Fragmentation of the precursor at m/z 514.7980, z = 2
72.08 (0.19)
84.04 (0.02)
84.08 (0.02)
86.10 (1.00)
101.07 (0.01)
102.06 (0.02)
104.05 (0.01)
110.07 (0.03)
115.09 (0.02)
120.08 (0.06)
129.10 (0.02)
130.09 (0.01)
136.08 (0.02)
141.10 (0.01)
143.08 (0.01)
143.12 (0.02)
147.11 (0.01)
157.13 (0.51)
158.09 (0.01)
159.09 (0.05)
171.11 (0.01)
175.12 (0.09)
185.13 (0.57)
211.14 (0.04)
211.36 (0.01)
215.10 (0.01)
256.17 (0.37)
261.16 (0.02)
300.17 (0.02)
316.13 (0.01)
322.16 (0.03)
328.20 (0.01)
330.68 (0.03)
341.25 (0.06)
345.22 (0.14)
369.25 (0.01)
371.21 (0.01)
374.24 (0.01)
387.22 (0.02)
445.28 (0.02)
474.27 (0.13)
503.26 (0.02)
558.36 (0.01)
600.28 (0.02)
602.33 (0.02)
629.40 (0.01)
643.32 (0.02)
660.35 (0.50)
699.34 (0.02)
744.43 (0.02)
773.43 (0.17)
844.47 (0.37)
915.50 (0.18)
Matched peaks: 175.12 y1; 345.22 y3; 474.27 y4; 660.35 y5; 330.68 y5²⁺; 773.43 y6; 387.22 y6²⁺; 844.47 y7; 915.50 y8; 185.13 b2; 256.17 b3; 369.25 b4; 158.09 y1-NH3; 328.20 y3-NH3; 643.32 y5-NH3; 322.16 y5-NH3²⁺; 157.13 a2; 341.25 a4; 115.09 internal AA-CO; 143.08 internal AA; 143.12 internal GL-CO; 171.11 internal GL; 300.17 internal IW; 316.13 internal WE; 371.21 internal AIW; 84.04 imm. E-H2O; 86.10 imm. L/I; 102.06 imm. E; 159.09 imm. W
Proposed sequence: IAAIWEGLR
Estimated confidence: 99%
Mods: none | Monoisotopic mass: 1027.5815 Da | Precursor error: -0.0 ppm | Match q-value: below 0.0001 | Protein's organism: Cupriavidus necator | Neutral mass: 1027.581 Da

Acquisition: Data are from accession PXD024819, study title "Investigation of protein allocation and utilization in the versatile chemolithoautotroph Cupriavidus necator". The analysed material came from Cupriavidus necator H16. Recorded for this sample: strain: H16 (DSM 428); genome: GCA_000009285.2; material: whole cells; setting: chemostat steady state; medium: minimal medium, ammonium limitation (fructose carbon source); dilution rate: 0.20 per hour. Proteolytic enzyme: trypsin. The fragmentation method was HCD, and the measurements were made on Q Exactive HF.